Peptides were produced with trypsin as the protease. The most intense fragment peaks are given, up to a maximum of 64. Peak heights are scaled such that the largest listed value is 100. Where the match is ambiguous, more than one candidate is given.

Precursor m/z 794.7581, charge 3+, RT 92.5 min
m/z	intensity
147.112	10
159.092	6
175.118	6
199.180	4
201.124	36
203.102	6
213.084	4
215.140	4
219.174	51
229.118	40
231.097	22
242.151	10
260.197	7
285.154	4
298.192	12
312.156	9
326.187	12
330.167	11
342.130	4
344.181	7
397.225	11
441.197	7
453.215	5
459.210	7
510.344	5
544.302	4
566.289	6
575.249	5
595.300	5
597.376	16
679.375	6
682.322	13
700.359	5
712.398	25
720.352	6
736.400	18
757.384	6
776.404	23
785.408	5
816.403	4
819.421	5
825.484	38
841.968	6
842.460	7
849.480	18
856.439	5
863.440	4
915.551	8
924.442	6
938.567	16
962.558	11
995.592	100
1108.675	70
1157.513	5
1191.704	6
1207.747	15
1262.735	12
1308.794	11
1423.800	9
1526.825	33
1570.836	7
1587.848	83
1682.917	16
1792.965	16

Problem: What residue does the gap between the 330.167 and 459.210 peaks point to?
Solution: Delta = 129.043; match: glutamate (E) (residue mass 129.043).

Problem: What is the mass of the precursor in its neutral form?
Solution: From (m/z − 1.00728) × 3 we get 2381.252 Da.

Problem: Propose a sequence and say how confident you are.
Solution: VETELQGVCDTVLGLLDSHLIK
Estimated confidence: very high

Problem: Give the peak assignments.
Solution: 147.112 y1, 201.124 a2, 203.102 ET-CO internal, 229.118 b2, 231.097 ET internal, 242.151 LQ internal, 260.197 y2, 285.154 QGV internal, 312.156 b3-H2O, 330.167 b3, 344.181 TEL internal, 441.197 b4-H2O, 459.210 b4, 510.344 y4, 597.376 y5, 700.359 b6, 712.398 y6, 757.384 b7, 825.484 y7, 841.968 y16++, 856.439 b8, 938.567 y8, 995.592 y9, 1108.675 y10, 1157.513 b11-H2O, 1207.747 y11, 1308.794 y12, 1423.800 y13, 1526.825 y14, 1682.917 y16, 1792.965 y17-H2O

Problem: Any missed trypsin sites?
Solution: Zero missed sites.

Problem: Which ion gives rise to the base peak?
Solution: The ion observed at m/z 995.592 is y9. It represents the last 9 residues (GLLDSHLIK), charge 1+.

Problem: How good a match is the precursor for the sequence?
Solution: The mass error is +0.5 ppm, as the calculated m/z is 794.7577.